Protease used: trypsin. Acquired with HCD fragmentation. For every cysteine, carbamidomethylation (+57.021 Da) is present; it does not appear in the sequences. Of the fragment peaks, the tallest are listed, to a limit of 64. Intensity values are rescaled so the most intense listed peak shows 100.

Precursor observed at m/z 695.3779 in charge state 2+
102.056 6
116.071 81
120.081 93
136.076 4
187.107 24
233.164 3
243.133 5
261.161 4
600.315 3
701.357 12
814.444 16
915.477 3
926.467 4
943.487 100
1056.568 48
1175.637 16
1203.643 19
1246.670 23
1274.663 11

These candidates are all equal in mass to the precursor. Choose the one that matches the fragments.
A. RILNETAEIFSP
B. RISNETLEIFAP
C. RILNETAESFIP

Option B, RISNETLEIFAP. Ion matches (b and y): 2 for A, 9 for B and 2 for C.

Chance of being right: 99%
Identified fragments: 943.487 b8; 120.081 immonium F; 116.071 y1; 1056.568 b9; 187.107 y2; 1203.643 b10; 814.444 b7; 1175.637 a10; 701.357 b6; 1274.663 b11; 102.056 immonium E; 243.133 int LE; 926.467 b8-NH3; 261.161 int IF; 600.315 b5; 233.164 int IF-CO